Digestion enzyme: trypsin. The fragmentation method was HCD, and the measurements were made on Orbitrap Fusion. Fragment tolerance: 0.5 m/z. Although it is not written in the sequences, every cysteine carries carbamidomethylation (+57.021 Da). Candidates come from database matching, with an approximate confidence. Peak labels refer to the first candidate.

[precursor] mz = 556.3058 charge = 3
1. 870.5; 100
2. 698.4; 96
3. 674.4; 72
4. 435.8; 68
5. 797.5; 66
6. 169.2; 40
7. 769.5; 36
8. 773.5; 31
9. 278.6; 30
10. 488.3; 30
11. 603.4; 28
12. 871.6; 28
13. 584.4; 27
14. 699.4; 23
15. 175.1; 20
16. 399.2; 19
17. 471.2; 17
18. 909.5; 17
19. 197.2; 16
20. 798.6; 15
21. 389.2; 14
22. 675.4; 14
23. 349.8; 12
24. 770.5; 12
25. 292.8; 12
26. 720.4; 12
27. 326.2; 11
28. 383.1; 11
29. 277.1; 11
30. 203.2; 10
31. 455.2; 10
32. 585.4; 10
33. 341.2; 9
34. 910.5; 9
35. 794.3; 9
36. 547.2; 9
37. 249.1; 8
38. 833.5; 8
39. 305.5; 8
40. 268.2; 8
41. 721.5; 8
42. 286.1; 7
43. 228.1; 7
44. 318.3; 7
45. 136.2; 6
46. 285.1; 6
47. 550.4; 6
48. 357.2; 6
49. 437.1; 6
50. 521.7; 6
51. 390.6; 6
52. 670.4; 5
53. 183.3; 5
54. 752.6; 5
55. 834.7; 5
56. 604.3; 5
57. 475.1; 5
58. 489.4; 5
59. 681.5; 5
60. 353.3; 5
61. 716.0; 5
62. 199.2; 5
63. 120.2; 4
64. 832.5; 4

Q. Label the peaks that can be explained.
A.
  175.1 y1 +R
  389.2 y3 +VD
  488.3 y4 +V
  603.4 y5 +D
  674.4 y6 +A
  773.5 y7 +V
  870.5 y8 +P
  435.8 y8(2+)
  285.1 b2 +RQ
  471.2 b3 +W
  584.4 b4 +I
  292.8 b4(2+)
  698.4 b5 +N
  349.8 b5(2+)
  797.5 b6 +V
  399.2 b6(2+)
  268.2 b2-NH3
  670.4 a5
  769.5 a6
  550.4 prec-H2O(3+)
  489.4 y4+i
  585.4 b4+i
  604.3 y5+i
  675.4 y6+i
  699.4 b5+i
  798.6 b6+i
  871.6 y8+i

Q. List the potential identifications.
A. RQWINVPVADVVDR
How sure: secure, 99%

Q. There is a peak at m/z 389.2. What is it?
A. At m/z 389.2: y3, corresponding to the last 3 residues (VDR), charge 1+.